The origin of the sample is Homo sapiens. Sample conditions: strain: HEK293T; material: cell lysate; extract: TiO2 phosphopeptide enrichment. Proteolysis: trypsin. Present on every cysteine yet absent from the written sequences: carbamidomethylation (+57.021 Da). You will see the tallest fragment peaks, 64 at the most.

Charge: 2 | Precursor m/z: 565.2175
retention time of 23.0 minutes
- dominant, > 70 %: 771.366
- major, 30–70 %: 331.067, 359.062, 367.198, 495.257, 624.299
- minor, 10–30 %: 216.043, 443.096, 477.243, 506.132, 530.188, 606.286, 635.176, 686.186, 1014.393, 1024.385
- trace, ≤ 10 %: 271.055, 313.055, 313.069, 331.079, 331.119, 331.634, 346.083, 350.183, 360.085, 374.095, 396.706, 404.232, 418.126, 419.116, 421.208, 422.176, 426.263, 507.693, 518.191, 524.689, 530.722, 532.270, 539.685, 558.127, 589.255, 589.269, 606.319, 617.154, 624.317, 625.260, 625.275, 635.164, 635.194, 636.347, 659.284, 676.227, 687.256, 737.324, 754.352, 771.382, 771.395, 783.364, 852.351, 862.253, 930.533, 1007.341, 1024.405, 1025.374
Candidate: DY(ph)FEQYGK
Estimated probability: 99%
Modified residues: phosphorylation on Y2
Formula: C49H65N10O19P
Calculated monoisotopic mass: 1128.4165 Da
Mass error: +3.5 ppm
Explained intensity: 54%
Cleavages seen: 5 of 7
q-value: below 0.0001
Observed mass: 1128.420 Da
Interpreted peaks:
- 216.043: immonium Y(ph)
- 331.067: a2
- 359.062: b2
- 367.198: y3
- 477.243: y4-H2O
- 495.257: y4
- 506.132: b3
- 507.693: y7++
- 606.286: y5-H2O
- 617.154: b4-H2O
- 624.299: y5
- 635.176: b4
- 754.352: y6-NH3
- 771.366: y6
- 1014.393: y7